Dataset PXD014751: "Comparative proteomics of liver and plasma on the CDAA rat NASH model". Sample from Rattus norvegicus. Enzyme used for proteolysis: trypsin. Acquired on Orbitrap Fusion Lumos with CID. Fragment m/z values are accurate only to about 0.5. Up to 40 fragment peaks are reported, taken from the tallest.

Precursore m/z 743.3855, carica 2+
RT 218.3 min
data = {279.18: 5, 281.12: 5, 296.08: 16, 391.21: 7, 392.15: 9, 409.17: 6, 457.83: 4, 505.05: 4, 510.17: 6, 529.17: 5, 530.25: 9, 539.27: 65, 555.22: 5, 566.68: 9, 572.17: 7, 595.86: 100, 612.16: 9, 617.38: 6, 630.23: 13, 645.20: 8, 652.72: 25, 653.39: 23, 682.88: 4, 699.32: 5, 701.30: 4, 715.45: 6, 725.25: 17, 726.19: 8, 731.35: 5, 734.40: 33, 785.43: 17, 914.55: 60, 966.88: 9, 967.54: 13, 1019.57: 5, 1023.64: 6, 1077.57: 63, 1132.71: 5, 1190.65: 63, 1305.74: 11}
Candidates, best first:
1) [TMT6plex]-VVEDIEYLNY (prob. 90%)
Formula: C66[13C]4H105N12[15N]O22 | Theoretical neutral mass: 1484.7602 Da | Mass error: -2.5 ppm | Explained intensity: 53% | Observed mass: 1484.756 Da | Peptide ends: one end was not made by the enzyme | Order not fixed by the main ion series: V1-I5, N9-Y10
Peak assignments: y2-NH3+ at 279.18, y2+ at 296.08, y3-H2O+ at 391.21, y3-NH3+ at 392.15, y3+ at 409.17, b3-H2O+ at 539.27, y4-NH3+ at 555.22, y4+ at 572.17, y5+ at 701.30, parent-H2O++ at 734.40, b5+ at 785.43, b6+ at 914.55, b7+ at 1077.57, b8+ at 1190.65